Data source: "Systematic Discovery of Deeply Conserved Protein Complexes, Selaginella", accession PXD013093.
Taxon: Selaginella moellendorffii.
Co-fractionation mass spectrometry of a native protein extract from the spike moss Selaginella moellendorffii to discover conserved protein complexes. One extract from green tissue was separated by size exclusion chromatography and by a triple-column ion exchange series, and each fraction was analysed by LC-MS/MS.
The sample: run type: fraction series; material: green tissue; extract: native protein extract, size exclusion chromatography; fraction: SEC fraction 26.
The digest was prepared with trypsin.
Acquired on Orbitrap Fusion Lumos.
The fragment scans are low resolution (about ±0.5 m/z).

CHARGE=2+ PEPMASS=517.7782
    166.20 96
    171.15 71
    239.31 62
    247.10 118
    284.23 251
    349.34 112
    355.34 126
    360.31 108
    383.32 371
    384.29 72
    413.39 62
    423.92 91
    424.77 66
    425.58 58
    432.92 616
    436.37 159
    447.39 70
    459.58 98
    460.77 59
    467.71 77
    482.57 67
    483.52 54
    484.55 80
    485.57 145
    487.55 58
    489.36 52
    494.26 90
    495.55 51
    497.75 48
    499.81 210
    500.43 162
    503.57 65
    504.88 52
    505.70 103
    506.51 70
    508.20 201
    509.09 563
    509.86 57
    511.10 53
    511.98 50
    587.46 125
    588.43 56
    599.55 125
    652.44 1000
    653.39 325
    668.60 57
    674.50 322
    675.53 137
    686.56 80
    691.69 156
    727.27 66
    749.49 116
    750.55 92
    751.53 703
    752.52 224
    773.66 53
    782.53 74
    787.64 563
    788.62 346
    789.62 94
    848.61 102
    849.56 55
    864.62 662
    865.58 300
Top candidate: AVLVESSSSR - 99%
Elemental formula: C42H75N13O17
Matched intensity: 55%
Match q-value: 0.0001
Neutral mass: 1033.542 Da
Fragment assignments: y6 (652.44); y7 (751.53); y8 (864.62); y8^2 (432.92); parent-18^2 (509.09); b4 (383.32); y6 iso1 (653.39); y8 iso1 (865.58); b3 (284.23); y7 iso1 (752.52); y4 (436.37); a4 (355.34); b6 (599.55); y3 (349.34); b7 (686.56); b4 iso1 (384.29); b2 (171.15); y9^2 (482.57); b7-18 (668.60); b8 (773.66)